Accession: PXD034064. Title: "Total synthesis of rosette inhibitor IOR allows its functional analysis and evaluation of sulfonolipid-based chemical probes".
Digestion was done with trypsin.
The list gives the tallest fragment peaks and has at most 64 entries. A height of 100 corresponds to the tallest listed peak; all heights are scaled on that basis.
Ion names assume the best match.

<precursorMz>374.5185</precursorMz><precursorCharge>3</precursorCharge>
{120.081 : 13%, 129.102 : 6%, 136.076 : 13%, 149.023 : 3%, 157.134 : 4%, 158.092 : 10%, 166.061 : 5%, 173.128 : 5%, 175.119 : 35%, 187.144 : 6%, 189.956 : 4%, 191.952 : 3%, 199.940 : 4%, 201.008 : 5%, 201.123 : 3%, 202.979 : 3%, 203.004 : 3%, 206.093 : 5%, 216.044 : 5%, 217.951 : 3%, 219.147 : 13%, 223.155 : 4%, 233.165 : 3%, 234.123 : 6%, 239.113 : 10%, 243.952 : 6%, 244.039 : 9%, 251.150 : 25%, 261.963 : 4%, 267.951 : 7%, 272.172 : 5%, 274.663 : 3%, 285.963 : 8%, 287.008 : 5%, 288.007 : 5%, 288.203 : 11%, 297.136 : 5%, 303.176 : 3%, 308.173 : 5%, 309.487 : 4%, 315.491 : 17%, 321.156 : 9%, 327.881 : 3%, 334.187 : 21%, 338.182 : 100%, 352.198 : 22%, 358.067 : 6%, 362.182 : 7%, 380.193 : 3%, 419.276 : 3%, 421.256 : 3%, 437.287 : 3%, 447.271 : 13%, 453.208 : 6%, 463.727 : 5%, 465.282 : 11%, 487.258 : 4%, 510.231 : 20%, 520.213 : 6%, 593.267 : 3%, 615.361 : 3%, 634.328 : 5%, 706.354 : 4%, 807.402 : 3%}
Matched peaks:
175.119  y1 +R
338.182  y2 +Y
453.208  y3 +D
510.231  y4 +G
251.150  b2 +LH
352.198  b3 +T
465.282  b4 +L
158.092  y1-NH3
321.156  y2-NH3
593.267  y5-CH4SO
706.354  y6-CH4SO
807.402  y7-CH4SO
334.187  b3-H2O
447.271  b4-H2O
223.155  a2
437.287  a4
239.113  internal HT
136.076  Imm-Y
Best candidate: LHTLM[Oxidation]GDYR
Reliability: 0.99
Other possibilities: n/a
Modified residues: oxidation on M5
Theoretical neutral mass: 1120.5335 Da
Share of listed intensity explained: 56%
Organism: Salpingoeca rosetta
Neutral mass: 1120.534 Da
Stretches of unproven order: L1-H2